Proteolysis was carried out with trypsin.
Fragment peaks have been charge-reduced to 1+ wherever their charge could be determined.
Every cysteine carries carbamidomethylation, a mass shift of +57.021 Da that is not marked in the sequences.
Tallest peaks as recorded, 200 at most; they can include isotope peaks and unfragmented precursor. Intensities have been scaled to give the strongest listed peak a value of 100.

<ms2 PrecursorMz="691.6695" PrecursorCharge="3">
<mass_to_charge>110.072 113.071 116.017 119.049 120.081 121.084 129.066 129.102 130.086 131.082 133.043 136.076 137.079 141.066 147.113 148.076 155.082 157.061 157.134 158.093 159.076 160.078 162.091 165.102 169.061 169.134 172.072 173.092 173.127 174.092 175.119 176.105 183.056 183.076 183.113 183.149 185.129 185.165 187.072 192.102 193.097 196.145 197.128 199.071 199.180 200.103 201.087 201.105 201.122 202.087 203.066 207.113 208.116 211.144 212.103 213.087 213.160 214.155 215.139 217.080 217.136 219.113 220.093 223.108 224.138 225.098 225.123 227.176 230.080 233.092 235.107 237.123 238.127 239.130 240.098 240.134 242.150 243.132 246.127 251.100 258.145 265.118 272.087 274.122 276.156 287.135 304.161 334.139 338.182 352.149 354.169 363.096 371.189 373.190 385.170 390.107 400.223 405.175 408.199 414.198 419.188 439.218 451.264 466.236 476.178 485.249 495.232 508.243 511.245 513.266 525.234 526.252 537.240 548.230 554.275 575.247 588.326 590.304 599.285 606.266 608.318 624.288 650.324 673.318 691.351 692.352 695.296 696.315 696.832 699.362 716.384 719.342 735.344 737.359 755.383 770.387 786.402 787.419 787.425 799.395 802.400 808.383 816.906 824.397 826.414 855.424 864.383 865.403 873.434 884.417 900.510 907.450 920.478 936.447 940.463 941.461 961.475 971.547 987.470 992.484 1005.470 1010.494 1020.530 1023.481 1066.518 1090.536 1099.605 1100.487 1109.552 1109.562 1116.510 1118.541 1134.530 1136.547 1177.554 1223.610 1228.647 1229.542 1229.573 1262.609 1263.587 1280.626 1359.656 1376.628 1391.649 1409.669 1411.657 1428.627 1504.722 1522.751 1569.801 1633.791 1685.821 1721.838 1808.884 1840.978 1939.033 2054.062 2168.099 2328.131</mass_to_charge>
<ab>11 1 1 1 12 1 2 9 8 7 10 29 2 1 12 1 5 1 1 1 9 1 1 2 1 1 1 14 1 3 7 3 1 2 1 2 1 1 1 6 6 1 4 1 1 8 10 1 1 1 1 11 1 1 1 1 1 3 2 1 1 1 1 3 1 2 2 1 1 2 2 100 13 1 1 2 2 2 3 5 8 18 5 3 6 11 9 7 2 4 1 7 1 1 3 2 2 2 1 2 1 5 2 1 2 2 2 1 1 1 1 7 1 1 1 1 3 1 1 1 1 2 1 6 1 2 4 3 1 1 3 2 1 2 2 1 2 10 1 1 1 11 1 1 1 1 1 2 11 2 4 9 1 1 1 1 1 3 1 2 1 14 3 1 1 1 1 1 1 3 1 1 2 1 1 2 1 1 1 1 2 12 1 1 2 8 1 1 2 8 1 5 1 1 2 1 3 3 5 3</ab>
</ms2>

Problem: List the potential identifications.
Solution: TYSAQLEGNVHSLFSYEK (99%)

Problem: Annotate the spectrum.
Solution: immonium H = 110.072; immonium F = 120.081; immonium F+i = 121.084; y1-H2O = 129.102; y1-NH3 = 130.086; int. SA-CO = 131.082; immonium Y = 136.076; immonium Y+i = 137.079; int. SA-H2O = 141.066; y1 = 147.113; int. SA = 159.076; int. SA+i = 160.078; int. EG-H2O = 169.061; int. GN = 172.072; int. SL-CO = 173.127; int. SL-H2O = 183.113; int. EG = 187.072; int. AQ = 200.103; int. AQ+i = 201.105; int. SL = 201.122; int. FS-CO = 207.113; int. FS-CO+i = 208.116; int. QL-CO = 214.155; int. LE-CO = 215.139; int. YS-CO = 223.108; int. HS = 225.098; int. LE-H2O = 225.123; int. YS-H2O = 233.092; int. FS = 235.107; a2 = 237.123; a2+i = 238.127; a2+2i = 239.130; int. QL = 242.150; int. LE = 243.132; int. YS = 251.100; y2-H2O = 258.145; b2 = 265.118; y2 = 276.156; int. SAQ = 287.135; b3-H2O = 334.139; int. HSL = 338.182; b3 = 352.149; int. QLE = 371.189; b4-H2O = 405.175; int. GNVH = 408.199; int. LEGN = 414.198; y3 = 439.218; int. HSLF = 485.249; y4-H2O = 508.243; y4 = 526.252; y5 = 673.318; y6 = 786.402; y14-H2O^2 = 816.906; y7-H2O = 855.424; y7 = 873.434; y8-H2O = 992.484; y8 = 1010.494; y9 = 1109.562; y10 = 1223.610; y11-H2O = 1262.609; y11 = 1280.626; y12-H2O = 1391.649; y12 = 1409.669; y13 = 1522.751; y14-NH3 = 1633.791; y15 = 1721.838; y16 = 1808.884

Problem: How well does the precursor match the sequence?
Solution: A theoretical m/z of 691.6690 puts the error at +0.8 ppm.

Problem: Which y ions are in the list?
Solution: y1, y2, y3, y4, y5, y6, y7, y8, y9, y10, y11, y12, y13, y15 and y16.

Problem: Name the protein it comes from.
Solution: Inosine-5'-monophosphate dehydrogenase (LOC118263464, A0A2H1UZU7, Spodoptera frugiperda), residues 492 to 509; the same sequence is also encoded elsewhere (other genes: 1).